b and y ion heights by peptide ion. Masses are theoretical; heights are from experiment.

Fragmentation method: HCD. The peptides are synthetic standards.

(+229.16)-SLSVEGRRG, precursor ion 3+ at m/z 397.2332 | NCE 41
{194.624, 17} <y(3)(2+)>,
{223.135, 56} <y(4)(2+)>,
{232.140, 24} <y(2)>,
{317.202, 100} <b(1)>,
{380.707, 10} <y(7)(2+)>,
{430.286, 93} <b(2)>,
{437.249, 7} <y(8)(2+)>,
{445.263, 12} <y(4)>,
{517.318, 99} <b(3)>,
{574.306, 7} <y(5)>,
{616.387, 6} <b(4)>,
{760.406, 11} <y(7)>,
{873.490, 8} <y(8)>

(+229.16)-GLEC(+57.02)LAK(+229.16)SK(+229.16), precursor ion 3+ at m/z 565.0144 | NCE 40
{287.192, 59} <b(1)>,
{376.276, 100} <y(1)>,
{400.276, 47} <b(2)>,
{410.786, 18} <y(3)(2+)>,
{446.305, 26} <y(4)(2+)>,
{463.308, 94} <y(2)>,
{502.847, 19} <y(5)(2+)>,
{529.318, 72} <b(3)>,
{582.862, 39} <y(6)(2+)>,
{615.868, 33} <b(7)(2+)>,
{647.384, 33} <y(7)(2+)>,
{659.384, 14} <b(8)(2+)>,
{689.349, 62} <b(4)>,
{703.926, 25} <y(8)(2+)>,
{802.433, 49} <b(5)>,
{820.566, 20} <y(3)>,
{873.470, 49} <b(6)>,
{1004.687, 9} <y(5)>,
{1164.718, 11} <y(6)>,
{1293.760, 6} <y(7)>

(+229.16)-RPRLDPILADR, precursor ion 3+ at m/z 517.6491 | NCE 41
{175.119, 61} <y(1)>,
{193.639, 1} <b(1)(2+)>,
{290.146, 3} <y(2)>,
{320.216, 12} <b(3)(2+)>,
{361.183, 4} <y(3)>,
{376.758, 11} <b(4)(2+)>,
{386.271, 5} <b(1)>,
{434.272, 90} <b(5)(2+)>,
{474.267, 10} <y(4)>,
{482.798, 2} <b(6)(2+)>,
{483.324, 1} <b(2)>,
{539.340, 3} <b(7)(2+)>,
{583.338, 3} <y(10)(2+)>,
{595.882, 3} <b(8)(2+)>,
{639.425, 2} <b(3)>,
{684.404, 100} <y(6)>,
{688.914, 8} <b(10)(2+)>,
{799.431, 2} <y(7)>,
{912.515, 2} <y(8)>

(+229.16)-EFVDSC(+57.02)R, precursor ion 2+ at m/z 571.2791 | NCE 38
{175.119, 33} <y(1)>,
{335.150, 4} <y(2)>,
{359.213, 26} <b(1)>,
{392.176, 1} <y(6)(2+)>,
{422.182, 100} <y(3)>,
{506.281, 24} <b(2)>,
{537.209, 6} <y(4)>,
{605.350, 19} <b(3)>,
{636.277, 5} <y(5)>,
{720.377, 72} <b(4)>,
{783.345, 16} <y(6)>,
{807.409, 12} <b(5)>,
{967.439, 6} <b(6)>

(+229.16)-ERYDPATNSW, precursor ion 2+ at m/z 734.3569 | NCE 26
{205.097, 5} <y(1)>,
{292.129, 11} <y(2)>,
{359.213, 2} <b(1)>,
{406.172, 2} <y(3)>,
{481.251, 4} <b(6)(2+)>,
{507.220, 2} <y(4)>,
{515.314, 1} <b(2)>,
{531.775, 5} <b(7)(2+)>,
{588.796, 14} <b(8)(2+)>,
{632.312, 27} <b(9)(2+)>,
{675.310, 61} <y(6)>,
{793.404, 100} <b(4)>,
{961.494, 5} <b(6)>,
{1062.542, 5} <b(7)>,
{1109.501, 1} <y(9)>,
{1176.585, 9} <b(8)>,
{1263.617, 5} <b(9)>

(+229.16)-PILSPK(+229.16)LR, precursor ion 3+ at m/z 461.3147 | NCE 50
{175.119, 100} <y(1)>,
{288.203, 12} <y(2)>,
{327.223, 11} <b(1)>,
{371.760, 3} <y(4)(2+)>,
{415.276, 2} <y(5)(2+)>,
{440.307, 96} <b(2)>,
{471.819, 2} <y(6)(2+)>,
{528.361, 2} <y(7)(2+)>,
{553.391, 33} <b(3)>,
{640.423, 17} <b(4)>,
{645.461, 2} <y(3)>,
{742.514, 12} <y(4)>,
{829.546, 11} <y(5)>,
{942.630, 10} <y(6)>,
{1055.714, 5} <y(7)>

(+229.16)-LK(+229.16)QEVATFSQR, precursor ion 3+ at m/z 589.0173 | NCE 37
{175.119, 74} <y(1)>,
{303.178, 11} <y(2)>,
{343.254, 30} <b(1)>,
{350.760, 22} <b(2)(2+)>,
{390.210, 9} <y(3)>,
{414.789, 25} <b(3)(2+)>,
{479.310, 100} <b(4)(2+)>,
{528.845, 49} <b(5)(2+)>,
{537.278, 13} <y(4)>,
{564.363, 67} <b(6)(2+)>,
{614.887, 70} <b(7)(2+)>,
{638.326, 24} <y(5)>,
{688.421, 20} <b(8)(2+)>,
{700.512, 3} <b(2)>,
{709.363, 44} <y(6)>,
{711.899, 40} <y(10)(2+)>,
{731.937, 24} <b(9)(2+)>,
{795.966, 36} <b(10)(2+)>,
{808.431, 41} <y(7)>,
{937.474, 18} <y(8)>,
{957.613, 4} <b(4)>,
{1056.682, 4} <b(5)>,
{1065.532, 25} <y(9)>,
{1127.719, 4} <b(6)>